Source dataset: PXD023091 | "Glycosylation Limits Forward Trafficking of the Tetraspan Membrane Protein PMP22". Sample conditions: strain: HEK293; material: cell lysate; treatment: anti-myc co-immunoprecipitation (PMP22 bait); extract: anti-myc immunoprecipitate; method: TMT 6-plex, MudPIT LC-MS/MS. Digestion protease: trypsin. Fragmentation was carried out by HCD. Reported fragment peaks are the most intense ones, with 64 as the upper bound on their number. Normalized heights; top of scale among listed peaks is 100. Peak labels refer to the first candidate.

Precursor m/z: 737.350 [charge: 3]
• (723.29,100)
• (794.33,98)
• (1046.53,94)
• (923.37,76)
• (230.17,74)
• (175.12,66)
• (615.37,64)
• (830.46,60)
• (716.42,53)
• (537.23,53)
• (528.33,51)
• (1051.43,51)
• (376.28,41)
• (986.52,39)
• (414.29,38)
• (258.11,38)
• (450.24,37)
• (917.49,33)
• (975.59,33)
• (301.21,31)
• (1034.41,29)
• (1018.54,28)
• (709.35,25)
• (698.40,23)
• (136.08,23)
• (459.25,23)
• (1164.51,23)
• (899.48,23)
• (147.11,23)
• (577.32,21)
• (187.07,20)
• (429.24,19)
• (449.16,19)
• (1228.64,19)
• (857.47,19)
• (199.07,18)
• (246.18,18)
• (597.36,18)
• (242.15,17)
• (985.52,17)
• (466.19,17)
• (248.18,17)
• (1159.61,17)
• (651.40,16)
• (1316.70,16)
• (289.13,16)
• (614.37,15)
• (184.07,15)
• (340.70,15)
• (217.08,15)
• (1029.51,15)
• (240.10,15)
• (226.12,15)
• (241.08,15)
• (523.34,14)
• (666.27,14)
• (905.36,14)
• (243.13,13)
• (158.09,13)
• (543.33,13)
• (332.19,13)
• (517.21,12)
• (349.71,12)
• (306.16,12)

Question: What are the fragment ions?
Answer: {"y1-NH3+": 158.09, "y1+": 175.12, "internal-GE": 187.07, "internal-SE-H2O": 199.07, "internal-SE": 217.08, "intact tag": 230.17, "internal-QE-H2O": 240.10, "internal-LQ": 242.15, "internal-EL": 243.13, "internal-QE": 258.11, "y2-NH3+": 289.13, "b1+": 301.21, "y2+": 306.16, "b2+": 414.29, "y3-NH3+": 449.16, "y3+": 466.19, "y9-H2O++": 517.21, "b3+": 528.33, "y4+": 537.23, "b4-H2O+": 597.36, "b4+": 615.37, "y5+": 666.27, "b5-H2O+": 698.40, "b5+": 716.42, "y6+": 723.29, "y7+": 794.33, "b6+": 830.46, "b7-H2O+": 899.48, "y8-H2O+": 905.36, "b7+": 917.49, "y8+": 923.37, "a8+": 1018.54, "b8-NH3+": 1029.51, "y9-NH3+": 1034.41, "b8+": 1046.53, "y9+": 1051.43, "b9+": 1159.61, "y10+": 1164.51}

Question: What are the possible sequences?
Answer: (tmt)-ALNSTNSELQEAGEAC(cam)MR
Conf.: 0.99